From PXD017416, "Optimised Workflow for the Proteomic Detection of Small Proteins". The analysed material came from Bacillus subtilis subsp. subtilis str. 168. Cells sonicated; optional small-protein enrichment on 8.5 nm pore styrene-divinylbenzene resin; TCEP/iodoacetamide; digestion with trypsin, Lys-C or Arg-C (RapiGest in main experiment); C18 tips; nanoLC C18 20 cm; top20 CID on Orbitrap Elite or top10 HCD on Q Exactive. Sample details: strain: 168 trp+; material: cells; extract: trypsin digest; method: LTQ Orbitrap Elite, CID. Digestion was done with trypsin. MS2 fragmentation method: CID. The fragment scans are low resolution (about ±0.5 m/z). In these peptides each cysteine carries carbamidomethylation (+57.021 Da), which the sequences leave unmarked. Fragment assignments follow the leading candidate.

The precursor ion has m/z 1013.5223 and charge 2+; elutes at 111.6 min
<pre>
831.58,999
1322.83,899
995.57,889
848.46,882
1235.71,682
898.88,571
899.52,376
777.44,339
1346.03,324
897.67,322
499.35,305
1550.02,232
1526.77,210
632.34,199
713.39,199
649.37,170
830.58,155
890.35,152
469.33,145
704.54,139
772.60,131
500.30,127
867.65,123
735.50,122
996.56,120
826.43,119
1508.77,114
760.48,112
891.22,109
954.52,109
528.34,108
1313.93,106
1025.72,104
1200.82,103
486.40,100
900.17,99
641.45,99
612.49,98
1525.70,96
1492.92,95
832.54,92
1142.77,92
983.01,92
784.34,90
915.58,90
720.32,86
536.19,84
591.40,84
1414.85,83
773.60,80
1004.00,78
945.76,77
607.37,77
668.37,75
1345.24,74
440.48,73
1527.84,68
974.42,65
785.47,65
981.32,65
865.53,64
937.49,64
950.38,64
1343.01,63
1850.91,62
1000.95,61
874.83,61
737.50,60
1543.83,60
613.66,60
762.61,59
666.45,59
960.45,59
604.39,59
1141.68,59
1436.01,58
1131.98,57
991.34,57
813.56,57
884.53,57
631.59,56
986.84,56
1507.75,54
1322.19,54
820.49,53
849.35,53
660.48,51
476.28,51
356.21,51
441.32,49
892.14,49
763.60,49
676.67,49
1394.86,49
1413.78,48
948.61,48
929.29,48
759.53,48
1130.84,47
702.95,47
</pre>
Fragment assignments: 612.49: y5+, 713.39: y6+ +T, 826.43: y7+ +I, 954.52: y8+ +Q, 1025.72: y9+ +A, 1235.71: y11+ +PL, 1322.83: y12+ +S, 1436.01: y13+ +I, 1492.92: y14+ +G, 1550.02: y15+ +G, 867.65: y17++ +AI, 591.40: b6+, 704.54: b7+ +I, 1200.82: b12+, 1313.93: b13+ +I, 1414.85: b14+ +T, 1543.83: b15+ +E, 937.49: y8-NH3+, 1526.77: b15-NH3+, 1527.84: b15-NH3+ iso1
Likeliest peptide: YEAIGGISPLAQITEQQAH (confidence 90%)
Monoisotopic mass: 2025.0167 Da; Intensity explained: 26%; Bonds covered: 12 of 18